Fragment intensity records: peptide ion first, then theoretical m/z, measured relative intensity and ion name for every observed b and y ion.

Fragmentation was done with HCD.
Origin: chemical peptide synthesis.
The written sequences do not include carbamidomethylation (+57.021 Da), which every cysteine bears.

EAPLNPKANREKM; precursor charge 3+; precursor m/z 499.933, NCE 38
487.266[1000] (y8^2)
544.287[540] (y9^2)
748.377[510] (y6)
973.525[510] (y8)
649.356[410] (y11^2)
600.830[310] (y10^2)
438.740[200] (y7^2)
876.472[150] (y7)
677.340[140] (y5)
150.058[130] (y1)
1087.568[100] (y9)
201.087[90] (b2)
278.153[70] (y2)
563.297[30] (y4)
1200.652[30] (y10)
374.692[20] (y6^2)
411.229[20] (b8^2)
674.870[20] (b12^2)
684.874[20] (y12^2)
407.196[10] (y3)
546.301[10] (b10^2)

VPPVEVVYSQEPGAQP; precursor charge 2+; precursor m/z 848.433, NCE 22
1227.626[1000] (b11)
469.241[480] (y5)
883.492[250] (b8)
621.361[230] (b6)
720.429[220] (b7)
116.071[150] (y1)
1452.737[140] (b14)
1098.583[130] (b10)
244.129[110] (y2)
522.292[70] (b5)
1580.796[60] (b15)
598.283[40] (y6)
970.524[40] (b9)
976.437[40] (y9)
393.250[30] (b4)
813.374[30] (y8)
1381.700[30] (b13)
726.342[20] (y7)

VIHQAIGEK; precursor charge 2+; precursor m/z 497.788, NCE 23
391.711[1000] (y7^2)
782.416[290] (y7)
448.253[140] (y8^2)
645.357[120] (y6)
213.160[80] (b2)
350.219[80] (b3)
333.177[50] (y3)
517.298[40] (y5)
848.462[40] (b8)
147.113[30] (y1)
478.277[30] (b4)
662.398[30] (b6)
549.314[20] (b5)
446.261[10] (y4)

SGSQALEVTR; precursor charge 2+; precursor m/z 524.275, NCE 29
688.399[1000] (y6)
617.362[860] (y5)
504.278[500] (y4)
816.457[210] (y7)
375.235[200] (y3)
145.061[150] (b2)
431.188[120] (b5)
276.167[110] (y2)
175.119[100] (y1)
232.093[60] (b3)
903.489[60] (y8)
360.151[50] (b4)
408.732[40] (y7^2)
309.184[30] (y5^2)
452.248[30] (y8^2)
960.511[30] (y9)
544.273[20] (b6)
673.315[20] (b7)

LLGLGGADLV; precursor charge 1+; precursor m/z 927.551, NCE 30
284.197[1000] (b3)
697.388[860] (b8)
227.175[260] (b2)
701.383[230] (y8)
397.281[220] (b4)
531.277[210] (y6)
810.472[200] (b9)
582.361[170] (b7)
454.302[110] (b5)
231.170[100] (y2)
644.361[100] (y7)
814.467[90] (y9)
346.197[70] (y3)
511.324[40] (b6)

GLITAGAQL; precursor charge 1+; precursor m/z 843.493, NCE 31
260.160[1000] (y2)
385.245[774] (b4)
584.340[758] (b7)
459.256[548] (y5)
456.282[500] (b5)
513.303[500] (b6)
284.197[403] (b3)
560.304[355] (y6)
171.113[306] (b2)

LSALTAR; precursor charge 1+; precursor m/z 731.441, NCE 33
175.119[1000] (y1)
272.160[850] (b3)
385.245[260] (b4)
246.156[230] (y2)
347.204[150] (y3)
486.292[150] (b5)
201.123[100] (b2)

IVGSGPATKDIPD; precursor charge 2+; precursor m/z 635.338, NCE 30
231.098[1000] (y2)
1039.578[370] (b11)
1057.516[220] (y11)
213.160[200] (b2)
926.494[160] (b10)
683.372[90] (b8)
856.441[70] (y8)
913.463[60] (y9)
270.181[40] (b3)
357.213[30] (b4)
428.724[30] (y8^2)
463.751[30] (b10^2)
1000.495[30] (y10)
587.304[20] (y5)
688.351[20] (y6)
1156.584[20] (y12)
344.182[10] (y3)
414.235[10] (b5)

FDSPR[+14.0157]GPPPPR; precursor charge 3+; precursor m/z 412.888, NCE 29
487.780[1000] (y9^2)
545.294[950] (y10^2)
444.264[190] (y8^2)
263.103[100] (b2)
466.277[90] (y4)
620.352[90] (y6)
175.119[80] (y1)
369.224[70] (y3)
563.330[40] (y5)
272.172[30] (y2)
282.169[10] (y5^2)
386.193[10] (b7^2)

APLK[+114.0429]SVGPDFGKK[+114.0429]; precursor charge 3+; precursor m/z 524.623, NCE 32
403.214[1000] (y6^2)
593.341[790] (y4)
708.367[670] (y5)
446.272[560] (y3)
767.441[550] (b7)
805.420[510] (y6)
862.442[390] (y7)
389.251[380] (y2)
261.156[320] (y1)
169.097[310] (b2)
710.420[270] (b6)
524.319[250] (b4)
431.725[210] (y7^2)
611.351[210] (b5)
645.844[170] (y10^2)
1048.542[170] (y9)
702.386[120] (y11^2)
961.510[120] (y8)
282.181[90] (b3)
979.521[90] (b9)
297.174[50] (y4^2)
490.264[50] (b9^2)
750.912[40] (y12^2)
384.224[30] (b7^2)
481.259[30] (y8^2)

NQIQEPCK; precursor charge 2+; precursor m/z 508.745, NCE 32
404.196[1000] (y3)
774.381[830] (y6)
243.109[670] (b2)
661.297[470] (y5)
533.239[210] (y4)
356.193[150] (b3)
307.143[110] (y2)
147.113[70] (y1)
387.694[20] (y6^2)
484.251[20] (b4)
613.294[20] (b5)

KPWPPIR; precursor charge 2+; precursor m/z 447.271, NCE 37
482.309[1000] (y4)
765.441[400] (y6)
668.388[270] (y5)
175.119[120] (y1)
385.256[100] (y3)
226.155[70] (b2)
241.658[70] (y4^2)
412.234[40] (b3)
383.224[20] (y6^2)
255.147[10] (b4^2)
509.287[10] (b4)